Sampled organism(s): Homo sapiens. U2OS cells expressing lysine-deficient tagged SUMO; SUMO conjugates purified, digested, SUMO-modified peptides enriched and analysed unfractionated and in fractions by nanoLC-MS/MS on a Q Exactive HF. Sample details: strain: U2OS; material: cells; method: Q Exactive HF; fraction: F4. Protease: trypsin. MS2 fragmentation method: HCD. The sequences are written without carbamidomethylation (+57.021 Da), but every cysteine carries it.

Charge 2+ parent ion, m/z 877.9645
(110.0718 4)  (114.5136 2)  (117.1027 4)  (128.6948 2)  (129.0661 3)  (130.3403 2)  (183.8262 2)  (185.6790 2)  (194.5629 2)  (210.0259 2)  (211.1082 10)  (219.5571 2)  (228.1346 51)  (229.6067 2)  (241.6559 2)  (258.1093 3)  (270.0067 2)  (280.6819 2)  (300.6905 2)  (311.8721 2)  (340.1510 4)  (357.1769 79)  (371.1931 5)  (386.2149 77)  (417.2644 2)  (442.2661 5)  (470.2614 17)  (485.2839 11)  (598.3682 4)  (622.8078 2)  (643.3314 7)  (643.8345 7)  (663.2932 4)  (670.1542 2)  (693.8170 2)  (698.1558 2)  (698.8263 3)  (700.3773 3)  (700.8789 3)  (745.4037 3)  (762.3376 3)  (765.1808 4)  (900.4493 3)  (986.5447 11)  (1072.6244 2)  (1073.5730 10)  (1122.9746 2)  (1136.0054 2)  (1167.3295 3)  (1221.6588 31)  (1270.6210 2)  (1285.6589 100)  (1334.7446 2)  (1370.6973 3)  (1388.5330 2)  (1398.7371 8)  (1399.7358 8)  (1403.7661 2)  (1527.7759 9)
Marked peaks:
y3	386.2149
y4	485.2839
y5	598.3682
y6	745.4037
y9	986.5447
y10	1073.5730
y12	1285.6589
y12++	643.3314
y13	1398.7371
y14	1527.7759
b2	228.1346
b3	357.1769
b4	470.2614
y12-CH4SO	1221.6588
y13-CH4SO	1334.7446
b2-NH3	211.1082
b3-NH3	340.1510
a4	442.2661
GA internal	129.0661
QE internal	258.1093
QEL internal	371.1931
y12++ M+1	643.8345
y13 M+1	1399.7358
Match: VQELPDSGALM[Oxidation]LVPNR (99%)
PTMs: oxidation on M11 | Chemical formula: C75H127N21O25S | Mass error: +6.4 ppm | Bond coverage: 9 of 15 | From protein: AP-4 complex subunit beta-1 (AP4B1, Q9Y6B7) | Protein positions: 609-624 | Observed mass: 1753.914 Da | Order not fixed by the main ion series: V1-Q2, P5-D6, G8-L10, P14-R16